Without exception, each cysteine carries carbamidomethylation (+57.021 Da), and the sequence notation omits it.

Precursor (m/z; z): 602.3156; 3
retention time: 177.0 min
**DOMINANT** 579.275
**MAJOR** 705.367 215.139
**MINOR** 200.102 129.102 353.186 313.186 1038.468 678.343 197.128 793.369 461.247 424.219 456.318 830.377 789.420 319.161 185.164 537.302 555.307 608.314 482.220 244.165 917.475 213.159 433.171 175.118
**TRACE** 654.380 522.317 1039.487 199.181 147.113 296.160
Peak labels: y1 147.11, y3 319.16, y4 482.22, y5 579.28, y6 678.34, y7 793.37, y10 1038.47, b5 555.31, b6 654.38, y1-H2O 129.10, b3-H2O 296.16, b4-H2O 424.22, b5-H2O 537.30, a2 215.14, LV-CO internal 185.16, VP internal 197.13, AQ internal 200.10, LV internal 213.16, LAQ internal 313.19, PYGD internal 433.17
ID: ELAQLVLGSTDVPYGDK [0.99]
Modified residues: none
Molecular formula: C80H129N19O28
Precursor mass error: -0.3 ppm
Cleavages seen: 9 of 16
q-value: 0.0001
Protein match: Lysine--tRNA ligase (lysS, Q88MS3)
Position in protein: 295-311
Species: Pseudomonas putida
Neutral mass: 1803.925 Da
Order not shown by the fragments: E1-L5, G8-T10, G15-D16

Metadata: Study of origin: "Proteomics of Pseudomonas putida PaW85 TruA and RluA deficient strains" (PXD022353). The specimen is from Pseudomonas putida KT2440. Proteins were digested with trypsin. The peptides were measured on LTQ Orbitrap XL.